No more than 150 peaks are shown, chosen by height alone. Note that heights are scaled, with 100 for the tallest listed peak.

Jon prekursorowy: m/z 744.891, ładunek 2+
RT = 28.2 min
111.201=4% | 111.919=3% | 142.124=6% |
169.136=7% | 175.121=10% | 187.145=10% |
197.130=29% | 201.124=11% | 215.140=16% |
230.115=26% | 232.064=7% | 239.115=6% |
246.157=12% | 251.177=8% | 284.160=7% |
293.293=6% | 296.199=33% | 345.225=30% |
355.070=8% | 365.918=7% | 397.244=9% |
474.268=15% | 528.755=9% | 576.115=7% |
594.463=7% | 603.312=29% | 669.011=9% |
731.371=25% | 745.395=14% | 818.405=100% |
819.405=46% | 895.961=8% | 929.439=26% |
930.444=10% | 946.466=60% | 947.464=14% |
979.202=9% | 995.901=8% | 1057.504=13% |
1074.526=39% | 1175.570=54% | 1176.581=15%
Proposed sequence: LTVTQQSQEEVAR 99%
Mods: none
Cleavages seen: 11 of 12
Protein's organism: Homo sapiens
Order not shown by the fragments: L1-T2
Peaks accounted for:
| m/z | ion |
|---|---|
| 175.121 | y1 |
| 187.145 | a2 |
| 197.130 | b2-H2O |
| 201.124 | internal TV |
| 215.140 | b2 |
| 230.115 | internal TQ |
| 246.157 | y2 |
| 296.199 | b3-H2O |
| 345.225 | y3 |
| 397.244 | b4-H2O |
| 474.268 | y4 |
| 528.755 | y9-H2O 2+ |
| 603.312 | y5 |
| 731.371 | y6 |
| 818.405 | y7 |
| 819.405 | y7 13C |
| 929.439 | y8-NH3 |
| 930.444 | y8-NH3 13C |
| 946.466 | y8 |
| 947.464 | y8 13C |
| 1057.504 | y9-NH3 |
| 1074.526 | y9 |
| 1175.570 | y10 |
| 1176.581 | y10 13C |

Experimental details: organism=Homo sapiens. Fragmentation type: HCD.